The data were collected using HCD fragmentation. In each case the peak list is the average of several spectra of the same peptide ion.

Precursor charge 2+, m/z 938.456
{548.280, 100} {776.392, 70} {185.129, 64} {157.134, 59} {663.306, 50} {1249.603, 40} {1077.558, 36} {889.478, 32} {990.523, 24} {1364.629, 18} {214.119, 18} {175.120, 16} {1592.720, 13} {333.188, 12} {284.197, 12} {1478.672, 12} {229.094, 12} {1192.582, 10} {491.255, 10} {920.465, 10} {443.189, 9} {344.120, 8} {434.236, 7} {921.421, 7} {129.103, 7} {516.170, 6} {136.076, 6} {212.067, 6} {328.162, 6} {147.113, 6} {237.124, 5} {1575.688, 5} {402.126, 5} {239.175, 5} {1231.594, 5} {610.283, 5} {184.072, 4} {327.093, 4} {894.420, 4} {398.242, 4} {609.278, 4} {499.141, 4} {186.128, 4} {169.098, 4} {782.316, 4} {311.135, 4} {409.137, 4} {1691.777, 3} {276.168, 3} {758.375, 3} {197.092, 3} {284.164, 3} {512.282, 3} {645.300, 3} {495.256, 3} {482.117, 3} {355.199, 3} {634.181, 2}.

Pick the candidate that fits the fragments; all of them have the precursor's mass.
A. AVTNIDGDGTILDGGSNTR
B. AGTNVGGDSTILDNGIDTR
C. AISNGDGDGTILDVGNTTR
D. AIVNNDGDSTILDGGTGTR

D fits best. b and y ion matches: 2 for A, 2 for B, 6 for C and 21 for D.

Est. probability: 0.99
Assignments: y1+ at 175.120 | y2+ at 276.168 | y3+ at 333.188 | y4+ at 434.236 | y5+ at 491.255 | y6+ at 548.280 | y7+ at 663.306 | y8+ at 776.392 | y9+ at 889.478 | y10+ at 990.523 | y11+ at 1077.558 | y12+ at 1192.582 | y13+ at 1249.603 | y14+ at 1364.629 | y15+ at 1478.672 | y16+ at 1592.720 | y17+ at 1691.777 | b2+ at 185.129 | b3+ at 284.197 | b4+ at 398.242 | b5+ at 512.282 | y7-H2O+ at 645.300 | y8-H2O+ at 758.375 | y13-H2O+ at 1231.594 | y16-NH3+ at 1575.688 | y18-NH3++ at 894.420 | b5-NH3+ at 495.256 | b6-NH3+ at 610.283 | a2+ at 157.134 | internal VN at 214.119 | internal NN at 229.094 | internal VNN at 328.162 | internal NND at 344.120 | internal NDGD at 402.126 | internal VNND at 443.189 | b2+ 13C at 186.128